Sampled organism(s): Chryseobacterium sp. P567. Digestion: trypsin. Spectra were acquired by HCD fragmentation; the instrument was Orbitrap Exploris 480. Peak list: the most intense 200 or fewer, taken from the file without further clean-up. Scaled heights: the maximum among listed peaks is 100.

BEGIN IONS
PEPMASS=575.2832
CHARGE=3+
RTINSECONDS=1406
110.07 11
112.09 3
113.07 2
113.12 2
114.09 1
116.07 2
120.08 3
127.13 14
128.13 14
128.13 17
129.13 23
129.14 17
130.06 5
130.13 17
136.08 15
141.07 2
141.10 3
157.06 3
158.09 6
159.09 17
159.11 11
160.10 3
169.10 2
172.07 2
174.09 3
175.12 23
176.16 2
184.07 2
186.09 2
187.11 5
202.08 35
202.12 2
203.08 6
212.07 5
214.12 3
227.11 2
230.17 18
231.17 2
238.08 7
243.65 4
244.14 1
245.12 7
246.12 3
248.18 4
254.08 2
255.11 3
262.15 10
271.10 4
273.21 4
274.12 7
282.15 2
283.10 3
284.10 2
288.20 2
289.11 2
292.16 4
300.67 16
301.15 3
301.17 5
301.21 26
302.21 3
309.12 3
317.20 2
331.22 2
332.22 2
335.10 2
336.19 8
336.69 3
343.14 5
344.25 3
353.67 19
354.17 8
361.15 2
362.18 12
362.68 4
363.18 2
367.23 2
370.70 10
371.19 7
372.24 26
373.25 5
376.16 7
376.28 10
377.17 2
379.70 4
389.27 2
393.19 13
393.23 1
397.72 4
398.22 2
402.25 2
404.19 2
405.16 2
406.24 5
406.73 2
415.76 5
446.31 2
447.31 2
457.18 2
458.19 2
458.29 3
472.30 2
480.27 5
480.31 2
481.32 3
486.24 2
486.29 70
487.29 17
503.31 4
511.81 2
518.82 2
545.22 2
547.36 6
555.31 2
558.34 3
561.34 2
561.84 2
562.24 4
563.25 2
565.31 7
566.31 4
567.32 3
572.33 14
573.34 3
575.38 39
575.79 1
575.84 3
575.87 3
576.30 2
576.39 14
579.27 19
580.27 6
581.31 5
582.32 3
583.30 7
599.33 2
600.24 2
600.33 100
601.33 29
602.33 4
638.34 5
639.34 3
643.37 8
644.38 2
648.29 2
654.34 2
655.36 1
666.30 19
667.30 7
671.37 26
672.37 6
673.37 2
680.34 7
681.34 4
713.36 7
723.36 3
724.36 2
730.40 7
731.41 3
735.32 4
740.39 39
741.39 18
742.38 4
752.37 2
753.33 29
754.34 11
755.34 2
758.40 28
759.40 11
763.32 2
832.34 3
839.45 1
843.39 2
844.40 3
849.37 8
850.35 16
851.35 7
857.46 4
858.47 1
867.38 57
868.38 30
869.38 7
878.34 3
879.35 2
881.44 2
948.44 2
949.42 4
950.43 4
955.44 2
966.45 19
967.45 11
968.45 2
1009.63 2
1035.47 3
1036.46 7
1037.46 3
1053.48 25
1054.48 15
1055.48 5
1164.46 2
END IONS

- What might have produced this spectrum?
  [TMT6plex]-AANNASVNSSWMSR - 99%

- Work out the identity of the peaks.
  y1 = 175.12, y2 = 262.15, y3 = 393.19, y4 = 579.27, y5 = 666.30, y6 = 753.33, y7 = 867.38, y8 = 966.45, y9 = 1053.48, b1 = 301.21, b2 = 372.24, b3 = 486.29, b4 = 600.33, b5 = 671.37, b6 = 758.40, b7 = 857.46, y1-NH3 = 158.09, y2-H2O = 244.14, y2-NH3 = 245.12, y3-NH3 = 376.16, y4-NH3 = 562.24, y5-H2O = 648.29, y6-H2O = 735.32, y7-H2O = 849.37, y7-NH3 = 850.35, y8-H2O = 948.44, y8-NH3 = 949.42, y9-H2O = 1035.47, y9-NH3 = 1036.46, b4-NH3 = 583.30, b5-NH3 = 654.34, b6-H2O = 740.39, b7-H2O = 839.45, a1 = 273.21, a2 = 344.25, a3 = 458.29, a4 = 572.33, a5 = 643.37, a6 = 730.40, int. SV-CO = 159.11, int. SV-H2O = 169.10, int. AN = 186.09, int. SV = 187.11, int. VN = 214.12, int. SW-CO = 246.12, int. NSS-H2O = 271.10, int. SW = 274.12, int. NSS = 289.11, int. SVN = 301.15, int. SSW-H2O = 343.14, int. SSW = 361.15, int. SWM = 405.16, imm(R-NH3) = 112.09, imm(W) = 159.09, tag ion = 230.17, reporter ion = 127.13, reporter ion = 128.13, reporter ion = 128.13, reporter ion = 129.13, reporter ion = 129.14, reporter ion = 130.13, imm(W) isotope = 160.10, tag ion isotope = 231.17, b1 isotope = 302.21, b2 isotope = 373.25, y3-NH3 isotope = 377.17, b3 isotope = 487.29, y4-NH3 isotope = 563.25, a4 isotope = 573.34, y4 isotope = 580.27, b4 isotope = 601.33, b4 2nd isotope = 602.33, a5 isotope = 644.38, y5 isotope = 667.30, b5 isotope = 672.37, b5 2nd isotope = 673.37, a6 isotope = 731.41, b6-H2O isotope = 741.39, b6-H2O 2nd isotope = 742.38, y6 isotope = 754.34, y6 2nd isotope = 755.34, b6 isotope = 759.40, y7-NH3 isotope = 851.35, b7 isotope = 858.47, y7 isotope = 868.38, y7 2nd isotope = 869.38, y8-NH3 isotope = 950.43, y8 isotope = 967.45, y8 2nd isotope = 968.45, y9-NH3 isotope = 1037.46, y9 isotope = 1054.48

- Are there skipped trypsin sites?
  The peptide contains none.

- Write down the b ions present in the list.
  b1, b2, b3, b4, b5, b6 and b7.

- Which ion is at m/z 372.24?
  m/z 372.24 is b2: the first 2 residues (AA), charge 1+.

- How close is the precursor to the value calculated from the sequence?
  Referenced to the computed m/z of 575.2843, the error is -1.9 ppm.